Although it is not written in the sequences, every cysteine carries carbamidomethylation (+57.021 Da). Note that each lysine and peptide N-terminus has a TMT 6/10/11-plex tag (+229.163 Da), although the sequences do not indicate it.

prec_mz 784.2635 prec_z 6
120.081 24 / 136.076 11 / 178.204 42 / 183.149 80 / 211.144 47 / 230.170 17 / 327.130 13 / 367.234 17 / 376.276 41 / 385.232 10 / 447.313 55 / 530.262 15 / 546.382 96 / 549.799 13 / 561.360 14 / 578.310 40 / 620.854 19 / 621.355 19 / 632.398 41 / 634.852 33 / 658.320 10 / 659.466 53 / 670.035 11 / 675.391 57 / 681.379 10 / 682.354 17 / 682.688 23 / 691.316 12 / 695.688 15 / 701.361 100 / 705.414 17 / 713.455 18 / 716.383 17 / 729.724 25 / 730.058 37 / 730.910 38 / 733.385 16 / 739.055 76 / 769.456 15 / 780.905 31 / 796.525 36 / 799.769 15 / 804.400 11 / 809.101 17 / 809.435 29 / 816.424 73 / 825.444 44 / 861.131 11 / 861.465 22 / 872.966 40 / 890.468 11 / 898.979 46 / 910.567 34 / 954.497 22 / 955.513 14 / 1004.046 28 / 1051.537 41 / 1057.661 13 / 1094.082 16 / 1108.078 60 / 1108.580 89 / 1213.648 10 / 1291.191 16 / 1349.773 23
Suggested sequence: AFIAHGGTNGIYEAIYHGIPIVGIPLFGDQPDNINHIVAK
Assignment confidence: confident, 99%
PTMs: only the fixed ones | Theoretical neutral mass: 4699.5321 Da | Error: +1.1 ppm | Explained intensity: 85% | Source protein: UDP-glucuronosyltransferase (Ugt2b1, Q8R084) | Observed mass: 4699.537 Da | Stretches of unproven order: A1-I3, G6-N9, P20-I21, V22-G23, G28-Q30, P31-I34
Peak labels: 376.276: y1, 447.313: y2, 546.382: y3, 659.466: y4, 796.525: y5, 910.567: y6, 1349.773: y10, 675.391: y10^2, 825.444: y13^2, 898.979: y14^2, 955.513: y15^2, 1004.046: y16^2, 561.360: b3, 632.398: b4, 769.456: b5, 385.232: b5^2, 549.799: b9^2, 578.310: b10^2, 634.852: b11^2, 716.383: b12^2, 780.905: b13^2, 816.424: b14^2, 872.966: b15^2, 954.497: b16^2, 682.354: b17^3, 1051.537: b18^2, 701.361: b18^3, 1108.078: b19^2, 739.055: b19^3, 809.101: b21^3, 1291.191: b23^2, 861.131: b23^3, 730.910: y11-17^2, 890.468: y14-17^2, 183.149: int IP-28, 211.144: int IP, 327.130: int PDN, 367.234: int PIVG, 530.262: int PLFGD, 658.320: int PLFGDQ, 691.316: int PDNINH, 120.081: F immonium, 136.076: Y immonium, 230.170: intact tag, 682.688: b17^3 13C, 809.435: b21^3 13C, 861.465: b23^3 13C, 1108.580: b19^2 13C

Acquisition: Material from Mus musculus was analysed. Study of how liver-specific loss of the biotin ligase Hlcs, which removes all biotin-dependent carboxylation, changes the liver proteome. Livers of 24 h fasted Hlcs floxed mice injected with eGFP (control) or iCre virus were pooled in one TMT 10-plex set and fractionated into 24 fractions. Sample conditions: run type: fraction series; material: liver; genotype: Hlcs floxed; time: 24 h fasted; tmt mix: eGFP-injected control and iCre-injected Hlcs liver knockout; fraction: 12. Protease for the digest: trypsin. Fragmentation by HCD; spectra measured on Orbitrap Fusion Lumos.